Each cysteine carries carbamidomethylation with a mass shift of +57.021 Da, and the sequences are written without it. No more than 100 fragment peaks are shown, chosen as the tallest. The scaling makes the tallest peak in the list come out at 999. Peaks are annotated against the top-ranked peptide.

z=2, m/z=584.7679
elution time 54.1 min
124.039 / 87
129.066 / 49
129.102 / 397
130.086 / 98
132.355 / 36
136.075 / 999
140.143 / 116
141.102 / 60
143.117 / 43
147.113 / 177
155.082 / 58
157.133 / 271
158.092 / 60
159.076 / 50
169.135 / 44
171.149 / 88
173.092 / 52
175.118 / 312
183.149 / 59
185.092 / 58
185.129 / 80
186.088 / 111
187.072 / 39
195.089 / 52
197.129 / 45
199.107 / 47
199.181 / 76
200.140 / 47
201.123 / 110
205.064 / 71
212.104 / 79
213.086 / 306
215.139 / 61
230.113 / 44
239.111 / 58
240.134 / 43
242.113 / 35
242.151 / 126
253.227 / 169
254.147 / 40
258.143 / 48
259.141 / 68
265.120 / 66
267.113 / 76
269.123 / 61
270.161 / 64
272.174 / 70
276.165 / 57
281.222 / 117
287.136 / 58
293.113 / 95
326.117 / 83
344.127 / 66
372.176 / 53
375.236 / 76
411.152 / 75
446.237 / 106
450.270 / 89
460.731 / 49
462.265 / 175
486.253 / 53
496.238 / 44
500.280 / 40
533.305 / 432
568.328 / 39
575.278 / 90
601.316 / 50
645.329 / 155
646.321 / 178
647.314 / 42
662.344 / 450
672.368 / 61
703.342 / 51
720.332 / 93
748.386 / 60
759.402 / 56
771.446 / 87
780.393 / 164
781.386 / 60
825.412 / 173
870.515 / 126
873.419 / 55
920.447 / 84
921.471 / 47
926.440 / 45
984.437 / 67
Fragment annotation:
  175.118 y(1) +R
  276.165 y(2) +T
  375.236 y(3) +V
  462.265 y(4) +S
  533.305 y(5) +A
  662.344 y(6) +E
  825.412 y(7) +Y
  213.086 b(2) +[-17.0265]-QT
  344.127 b(3) +M
  158.092 y(1)-NH3
  259.141 y(2)-NH3
  326.117 b(3)-H2O
  185.092 a(2)
  240.134 int ASV-H2O
  258.143 int ASV
  136.075 imm. Y
Proposed peptide: [-17.0265]-QTMYEASVTR
Confidence: confident, 99%
Calculated monoisotopic mass: 1167.5230 Da | Precursor mass error: -1.5 ppm | Bond coverage: 8 of 9 | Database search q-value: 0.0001 | Taxon: Cupriavidus metallidurans | Measured neutral mass: 1167.521 Da | Stretches of unproven order: Q1-T2

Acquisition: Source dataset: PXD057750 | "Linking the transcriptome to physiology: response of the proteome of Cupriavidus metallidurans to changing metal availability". Origin (species): Cupriavidus metallidurans CH34. Experimental condition: medium: Tris-buffered mineral salt medium with sodium gluconate. Cleaved with trypsin. Acquisition details: instrument Orbitrap Exploris 480, fragmentation HCD.